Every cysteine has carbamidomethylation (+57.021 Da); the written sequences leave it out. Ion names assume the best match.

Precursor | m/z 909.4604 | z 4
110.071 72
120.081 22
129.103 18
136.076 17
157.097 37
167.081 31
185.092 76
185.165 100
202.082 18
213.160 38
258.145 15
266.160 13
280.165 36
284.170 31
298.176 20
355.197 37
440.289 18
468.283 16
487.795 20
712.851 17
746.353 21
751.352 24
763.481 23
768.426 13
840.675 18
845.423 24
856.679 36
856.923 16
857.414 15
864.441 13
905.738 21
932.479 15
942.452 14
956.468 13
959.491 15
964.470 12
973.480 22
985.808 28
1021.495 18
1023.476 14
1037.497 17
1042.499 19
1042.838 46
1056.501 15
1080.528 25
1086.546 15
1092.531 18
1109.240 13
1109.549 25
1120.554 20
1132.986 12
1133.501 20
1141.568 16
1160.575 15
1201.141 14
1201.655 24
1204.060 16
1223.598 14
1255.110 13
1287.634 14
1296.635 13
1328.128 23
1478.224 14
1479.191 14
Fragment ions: a2 = 185.165, imm(H) = 110.071, y29^3+ 13C = 1042.838, b2 = 213.160, int PSLG = 355.197, int LPS-H2O = 280.165, y2 = 284.170, y27^3+ = 985.808, y7 = 845.423, y24^2+ = 1328.128, y8 = 973.480, imm(F) = 120.081, y6 = 746.353, int LPS = 298.176, y29^3+ = 1042.499, y1-H2O = 129.103, y12^2+ = 712.851, y32^3+ = 1141.568, y22^2+ = 1204.060, int PSLGI = 468.283, y21^2+ = 1160.575, y19^2+ = 1056.501, int SLG = 258.145, y9 = 1086.546, y17^2+ = 942.452, y11 = 1287.634, y27^2+ = 1478.224, y8-NH3 = 956.468, y2-H2O = 266.160
Best candidate: VLPSLGISNVFTSHADLSGISN(+0.98)HSNIQVSEM(+15.99)VHK
ID confidence: moderate

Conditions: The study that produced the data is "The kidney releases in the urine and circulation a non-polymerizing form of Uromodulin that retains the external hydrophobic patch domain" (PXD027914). The sample was prepared from Homo sapiens. Sample details: material: urine; method: Orbitrap Exploris 480, FAIMS 3 compensation voltages, 180 min gradient. The peptides result from digestion with trypsin. The peptide ions were fragmented by HCD.